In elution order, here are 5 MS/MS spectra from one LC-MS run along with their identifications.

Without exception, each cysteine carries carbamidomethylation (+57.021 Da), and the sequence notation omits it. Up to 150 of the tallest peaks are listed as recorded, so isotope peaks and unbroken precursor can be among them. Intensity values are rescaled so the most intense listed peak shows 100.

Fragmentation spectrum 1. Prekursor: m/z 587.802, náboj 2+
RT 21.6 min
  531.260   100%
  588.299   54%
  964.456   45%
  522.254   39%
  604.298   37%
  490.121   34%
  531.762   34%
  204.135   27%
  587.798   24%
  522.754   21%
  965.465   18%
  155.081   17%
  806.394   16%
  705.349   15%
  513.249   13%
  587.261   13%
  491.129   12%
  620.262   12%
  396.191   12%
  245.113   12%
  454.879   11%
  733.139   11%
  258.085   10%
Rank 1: IPGTTTPSTDGK
How sure: 0.99
Other candidates: none found
PTMs: none; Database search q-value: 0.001; Source protein: DNA, SC102 (AO090102000058, Q2UB96); Species: Aspergillus oryzae; Precursor neutral mass: 1173.589 Da
Fragment annotation: 155.081 (internal PG) | 204.135 (y2) | 522.254 (y11-H2O^2) | 522.754 (y11-H2O^2 13C) | 531.260 (y11^2) | 531.762 (y11^2 13C) | 604.298 (y6) | 705.349 (y7) | 806.394 (y8) | 964.456 (y10) | 965.465 (y10 13C)

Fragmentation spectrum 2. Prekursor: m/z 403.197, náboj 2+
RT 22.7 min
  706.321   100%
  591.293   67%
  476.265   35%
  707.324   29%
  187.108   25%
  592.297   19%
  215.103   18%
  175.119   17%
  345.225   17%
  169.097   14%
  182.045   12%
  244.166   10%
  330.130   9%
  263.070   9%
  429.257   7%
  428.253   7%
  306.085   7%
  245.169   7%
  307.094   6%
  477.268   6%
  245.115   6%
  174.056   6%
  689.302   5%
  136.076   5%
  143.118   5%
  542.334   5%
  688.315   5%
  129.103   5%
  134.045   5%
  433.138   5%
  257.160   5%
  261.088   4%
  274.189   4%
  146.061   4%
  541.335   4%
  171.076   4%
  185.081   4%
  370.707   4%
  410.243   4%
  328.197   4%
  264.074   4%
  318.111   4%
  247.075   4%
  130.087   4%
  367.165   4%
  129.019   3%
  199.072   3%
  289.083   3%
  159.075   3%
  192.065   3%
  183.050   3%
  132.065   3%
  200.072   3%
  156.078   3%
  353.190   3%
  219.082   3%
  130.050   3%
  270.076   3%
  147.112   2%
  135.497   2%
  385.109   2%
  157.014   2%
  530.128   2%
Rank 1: VDDMAVR
How sure: 0.99
Other candidates: none found
PTMs: none; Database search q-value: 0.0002; Source protein: Probable beta-glucosidase A (bglA, Q2UUD6); Species: Aspergillus oryzae; Precursor neutral mass: 804.379 Da
Fragment annotation: 175.119 (y1) | 187.108 (a2) | 215.103 (b2) | 219.082 (internal DM-CO) | 247.075 (internal DM) | 257.160 (y2-NH3) | 274.189 (y2) | 318.111 (internal DMA) | 328.197 (y3-NH3) | 330.130 (b3) | 345.225 (y3) | 433.138 (internal DDMA) | 476.265 (y4) | 477.268 (y4 13C) | 591.293 (y5) | 592.297 (y5 13C) | 688.315 (y6-H2O) | 706.321 (y6) | 707.324 (y6 13C)

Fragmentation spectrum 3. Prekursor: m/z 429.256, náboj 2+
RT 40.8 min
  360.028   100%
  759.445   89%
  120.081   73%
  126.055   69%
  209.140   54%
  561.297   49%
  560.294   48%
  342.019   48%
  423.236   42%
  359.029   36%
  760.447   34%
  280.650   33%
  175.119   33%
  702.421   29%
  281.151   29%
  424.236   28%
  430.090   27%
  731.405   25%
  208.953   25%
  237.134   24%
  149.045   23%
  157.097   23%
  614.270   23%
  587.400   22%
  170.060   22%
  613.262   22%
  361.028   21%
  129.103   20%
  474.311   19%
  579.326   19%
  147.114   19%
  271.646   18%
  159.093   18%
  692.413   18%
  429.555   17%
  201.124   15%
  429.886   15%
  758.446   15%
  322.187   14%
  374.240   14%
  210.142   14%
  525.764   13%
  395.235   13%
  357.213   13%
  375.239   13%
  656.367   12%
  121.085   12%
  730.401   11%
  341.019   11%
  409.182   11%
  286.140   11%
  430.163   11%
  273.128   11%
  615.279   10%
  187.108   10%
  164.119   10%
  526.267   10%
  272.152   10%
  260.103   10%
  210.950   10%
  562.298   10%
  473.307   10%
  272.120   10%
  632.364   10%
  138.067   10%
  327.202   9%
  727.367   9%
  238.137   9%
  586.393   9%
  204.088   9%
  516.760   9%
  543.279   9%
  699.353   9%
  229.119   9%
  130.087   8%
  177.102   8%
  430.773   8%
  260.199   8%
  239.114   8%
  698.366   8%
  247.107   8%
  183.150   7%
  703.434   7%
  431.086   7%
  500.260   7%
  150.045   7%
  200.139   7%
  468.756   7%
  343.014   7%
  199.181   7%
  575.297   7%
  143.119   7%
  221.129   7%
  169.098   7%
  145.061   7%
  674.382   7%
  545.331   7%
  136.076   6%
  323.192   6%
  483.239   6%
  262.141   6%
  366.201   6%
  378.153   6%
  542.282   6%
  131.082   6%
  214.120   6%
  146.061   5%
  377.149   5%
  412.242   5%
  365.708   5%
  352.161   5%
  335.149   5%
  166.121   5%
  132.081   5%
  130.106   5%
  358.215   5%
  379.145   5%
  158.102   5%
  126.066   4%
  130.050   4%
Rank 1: VGDIVNLK
How sure: 0.90
Other candidates: none found
PTMs: none; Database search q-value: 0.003; Source protein: Copper-containing nitrite reductase (AO090012000170, Q2UDH5); Species: Aspergillus oryzae; Precursor neutral mass: 856.497 Da
Fragment annotation: 129.103 (a2) | 130.087 (y1-NH3) | 130.106 (a2 13C) | 147.114 (y1) | 157.097 (b2) | 158.102 (b2 13C) | 260.199 (y2) | 272.120 (b3) | 357.213 (y3-NH3) | 358.215 (y3-NH3 13C) | 374.240 (y3) | 473.307 (y4) | 586.393 (y5) | 758.446 (y7)
Apparently also in the isolation window: HVDGFGIHTFR/3 at m/z 429.22, with 175.119 (y1) | 237.134 (b2) | 322.187 (y2) | 352.161 (b3) | 409.182 (b4) | 423.236 (y3) | 560.294 (y4) | 730.401 (y6)

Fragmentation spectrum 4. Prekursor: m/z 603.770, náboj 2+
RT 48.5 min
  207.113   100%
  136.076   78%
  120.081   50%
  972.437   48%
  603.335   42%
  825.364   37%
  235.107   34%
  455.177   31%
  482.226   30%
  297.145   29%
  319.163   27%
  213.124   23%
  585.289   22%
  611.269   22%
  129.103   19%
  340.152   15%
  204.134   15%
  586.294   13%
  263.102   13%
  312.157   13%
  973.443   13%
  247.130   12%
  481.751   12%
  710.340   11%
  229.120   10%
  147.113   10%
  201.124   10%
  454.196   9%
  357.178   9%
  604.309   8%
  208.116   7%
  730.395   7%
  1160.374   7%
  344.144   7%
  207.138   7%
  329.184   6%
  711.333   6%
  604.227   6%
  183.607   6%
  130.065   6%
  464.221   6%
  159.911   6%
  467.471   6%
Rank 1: AYFDVEYDGK
How sure: 0.99
Other candidates: none found
PTMs: none; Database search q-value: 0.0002; Source protein: Peptidyl-prolyl cis-trans isomerase (AO090003001047, Q2UJW4); Species: Aspergillus oryzae; Precursor neutral mass: 1205.525 Da
Fragment annotation: 120.081 (imm. F) | 129.103 (y1-H2O) | 136.076 (imm. Y) | 147.113 (y1) | 201.124 (internal VE-CO) | 204.134 (y2) | 207.113 (a2) | 208.116 (a2 13C) | 229.120 (internal VE) | 235.107 (b2) | 263.102 (internal FD) | 319.163 (y3) | 344.144 (internal DVE) | 464.221 (y4-H2O) | 482.226 (y4) | 611.269 (y5) | 710.340 (y6) | 825.364 (y7) | 972.437 (y8) | 973.443 (y8 13C)

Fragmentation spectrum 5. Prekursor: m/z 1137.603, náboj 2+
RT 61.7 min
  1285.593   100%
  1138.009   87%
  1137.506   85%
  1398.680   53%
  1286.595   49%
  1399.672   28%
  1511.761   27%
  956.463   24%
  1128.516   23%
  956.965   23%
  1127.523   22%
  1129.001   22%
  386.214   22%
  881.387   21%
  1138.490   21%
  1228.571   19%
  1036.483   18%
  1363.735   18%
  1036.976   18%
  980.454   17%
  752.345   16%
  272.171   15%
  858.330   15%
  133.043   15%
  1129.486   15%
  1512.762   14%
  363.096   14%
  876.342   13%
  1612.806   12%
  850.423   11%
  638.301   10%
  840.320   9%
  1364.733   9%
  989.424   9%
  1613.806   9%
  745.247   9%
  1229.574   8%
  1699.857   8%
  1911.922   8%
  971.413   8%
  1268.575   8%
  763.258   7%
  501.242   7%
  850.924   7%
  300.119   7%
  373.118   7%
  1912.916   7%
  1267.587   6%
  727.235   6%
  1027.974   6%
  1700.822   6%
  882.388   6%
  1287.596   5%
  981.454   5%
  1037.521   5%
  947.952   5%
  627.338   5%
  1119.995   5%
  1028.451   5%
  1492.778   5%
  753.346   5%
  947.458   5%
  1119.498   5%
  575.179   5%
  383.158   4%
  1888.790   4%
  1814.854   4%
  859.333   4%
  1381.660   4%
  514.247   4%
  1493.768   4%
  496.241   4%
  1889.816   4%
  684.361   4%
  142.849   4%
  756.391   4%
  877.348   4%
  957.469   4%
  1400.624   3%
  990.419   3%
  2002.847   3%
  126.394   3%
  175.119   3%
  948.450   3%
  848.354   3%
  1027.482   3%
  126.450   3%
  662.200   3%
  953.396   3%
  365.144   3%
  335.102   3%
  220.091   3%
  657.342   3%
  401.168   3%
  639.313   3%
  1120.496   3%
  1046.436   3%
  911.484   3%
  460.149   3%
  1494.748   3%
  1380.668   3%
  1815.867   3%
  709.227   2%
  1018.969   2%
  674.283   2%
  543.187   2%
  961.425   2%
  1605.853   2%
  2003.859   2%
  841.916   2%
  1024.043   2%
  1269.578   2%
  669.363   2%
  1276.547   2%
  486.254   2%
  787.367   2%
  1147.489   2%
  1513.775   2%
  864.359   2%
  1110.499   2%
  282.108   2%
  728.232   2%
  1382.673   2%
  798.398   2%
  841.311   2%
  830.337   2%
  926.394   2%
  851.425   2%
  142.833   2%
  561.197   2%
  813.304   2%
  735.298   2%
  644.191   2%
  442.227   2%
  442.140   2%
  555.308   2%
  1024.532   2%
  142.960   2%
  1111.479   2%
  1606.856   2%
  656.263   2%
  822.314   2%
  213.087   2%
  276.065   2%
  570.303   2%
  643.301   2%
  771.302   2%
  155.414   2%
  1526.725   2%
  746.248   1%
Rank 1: INPSSGLLEPQTPLAVSPGSGPR
How sure: 0.90
Other candidates: none found
PTMs: none; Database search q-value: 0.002; Source protein: DNA, SC005 (AO090005000189, Q2UT26); Species: Aspergillus oryzae; Precursor neutral mass: 2273.191 Da
Fragment annotation: 175.119 (y1) | 272.171 (y2) | 570.303 (y6) | 639.313 (y7-H2O) | 669.363 (b7) | 756.391 (y8) | 911.484 (b9) | 1024.043 (y21^2) | 1363.735 (y14) | 1364.733 (y14 13C) | 1492.778 (y15) | 1605.853 (y16) | 1606.856 (y16 13C)
Apparently also in the isolation window: SDCPDSTLLGTFVENHDNPR/2 at m/z 1137.51, with 363.096 (b3) | 386.214 (y3) | 460.149 (b4) | 501.242 (y4) | 575.179 (b5) | 638.301 (y5) | 752.345 (y6) | 763.258 (b7) | 876.342 (b8) | 881.387 (y7) | 980.454 (y8) | 989.424 (b9) | 1127.523 (y9) | 1147.489 (b11) | 1228.571 (y10) | 1285.593 (y11) | 1398.680 (y12) | 1511.761 (y13) | 1612.806 (y14) | 1888.790 (b17) | 1911.922 (y17) | 2002.847 (b18)

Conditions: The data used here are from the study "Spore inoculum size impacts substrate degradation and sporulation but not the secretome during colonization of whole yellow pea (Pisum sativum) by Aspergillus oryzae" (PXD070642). Organisms in this study: Lathyrus oleraceus and Aspergillus oryzae RIB40. Experimental condition: material: aqueous extract of colonized pea; time: 7 days; medium: whole yellow pea (solid-state fermentation). The protease used was trypsin. Instrument of acquisition: Orbitrap Exploris 480.